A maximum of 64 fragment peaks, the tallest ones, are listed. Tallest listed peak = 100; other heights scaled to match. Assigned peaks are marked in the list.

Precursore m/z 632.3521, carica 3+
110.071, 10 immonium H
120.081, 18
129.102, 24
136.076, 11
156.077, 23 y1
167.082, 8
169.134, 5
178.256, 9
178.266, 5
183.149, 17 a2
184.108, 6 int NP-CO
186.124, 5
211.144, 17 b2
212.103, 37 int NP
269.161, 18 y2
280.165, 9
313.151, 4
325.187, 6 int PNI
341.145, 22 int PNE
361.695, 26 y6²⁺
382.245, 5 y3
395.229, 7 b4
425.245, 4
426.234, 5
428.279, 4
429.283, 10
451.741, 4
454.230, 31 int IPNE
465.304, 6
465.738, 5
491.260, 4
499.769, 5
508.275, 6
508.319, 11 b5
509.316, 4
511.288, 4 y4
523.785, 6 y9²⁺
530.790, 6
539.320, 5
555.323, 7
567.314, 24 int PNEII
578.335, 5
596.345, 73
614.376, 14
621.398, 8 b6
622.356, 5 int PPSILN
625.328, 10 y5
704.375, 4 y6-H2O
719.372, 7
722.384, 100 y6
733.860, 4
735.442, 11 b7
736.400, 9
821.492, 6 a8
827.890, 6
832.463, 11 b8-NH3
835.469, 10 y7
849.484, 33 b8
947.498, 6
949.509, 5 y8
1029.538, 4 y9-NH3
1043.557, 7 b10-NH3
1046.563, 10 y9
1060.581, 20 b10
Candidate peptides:
* IPPSILNNPNIPNEIIH [0.99]
Modified residues: none
Monoisotopic mass: 1894.0312 Da
Bonds covered: 14 of 16
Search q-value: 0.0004
Source protein: Heterogeneous nuclear ribonucleoprotein M (HNRNPM, P52272)
Position in protein: 179-195
Precursor neutral mass: 1894.034 Da
Order taken from the database: I1-P2, P3-S4

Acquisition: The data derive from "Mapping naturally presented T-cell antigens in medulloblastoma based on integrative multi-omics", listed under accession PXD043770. In terms of species, the sample is from Homo sapiens. Sample details: material: brain tumor tissue; clinical group: medulloblastoma; extract: HLA class II immunoprecipitation (Tü39 and L243). The peptides under study were measured in the absence of a protease digestion step. MS instrument: Orbitrap Fusion Lumos | fragmentation: HCD.